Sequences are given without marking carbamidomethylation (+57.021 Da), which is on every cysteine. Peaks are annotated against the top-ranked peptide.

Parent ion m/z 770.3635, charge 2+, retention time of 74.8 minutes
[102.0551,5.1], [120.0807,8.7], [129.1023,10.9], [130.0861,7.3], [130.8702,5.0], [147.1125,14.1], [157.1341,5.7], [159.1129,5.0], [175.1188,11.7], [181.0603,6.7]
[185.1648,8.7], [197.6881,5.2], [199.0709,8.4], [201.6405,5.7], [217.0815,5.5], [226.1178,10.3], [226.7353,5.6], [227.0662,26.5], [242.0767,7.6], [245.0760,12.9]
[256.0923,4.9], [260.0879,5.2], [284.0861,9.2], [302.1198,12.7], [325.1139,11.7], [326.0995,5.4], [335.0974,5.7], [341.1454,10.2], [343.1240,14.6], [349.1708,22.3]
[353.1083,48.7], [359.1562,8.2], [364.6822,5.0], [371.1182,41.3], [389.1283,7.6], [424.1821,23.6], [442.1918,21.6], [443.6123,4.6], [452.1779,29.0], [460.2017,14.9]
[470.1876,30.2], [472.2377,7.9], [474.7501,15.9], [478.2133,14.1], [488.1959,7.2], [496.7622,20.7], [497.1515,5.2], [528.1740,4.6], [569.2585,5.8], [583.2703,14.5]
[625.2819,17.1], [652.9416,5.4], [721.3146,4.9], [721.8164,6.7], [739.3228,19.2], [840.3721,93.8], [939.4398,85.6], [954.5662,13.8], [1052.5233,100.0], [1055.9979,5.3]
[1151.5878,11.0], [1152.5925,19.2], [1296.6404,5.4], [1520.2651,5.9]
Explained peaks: y1 147.1125, y3 349.1708, y4 478.2133, y5 625.2819, y6 739.3228, y7 840.3721, y8 939.4398, y9 1052.5233, y10 1151.5878, b2 245.0760, b4 389.1283, b5 488.1959, y1-H2O 129.1023, y1-NH3 130.0861, y4-H2O 460.2017, y6-H2O 721.3146, b2-H2O 227.0662, b3-H2O 284.0861, b4-H2O 371.1182, b5-H2O 470.1876, b6-H2O 583.2703, a1 102.0551, a2 217.0815, int(DGS-H2O) 242.0767, int(DGS) 260.0879, int(DGSV) 359.1562, imm F 120.0807
Top hit: EDGSVLVTNFESDK, probability 99%
Elemental formula: C65H102N16O27
Order not shown by the fragments: E1-D2, G3-S4, S12-D13

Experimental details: Conditions of this sample: organism: Arabidopsis thaliana; strain: Col-0; material: purified chloroplasts from rosette leaves; time: about 9 weeks after sowing; medium: potting mix, short day (10 h light); extract: PreOmics iST lysis, S-trap tryptic digest. Enzyme used for proteolysis: trypsin. Run on Q Exactive HF, fragmented with HCD.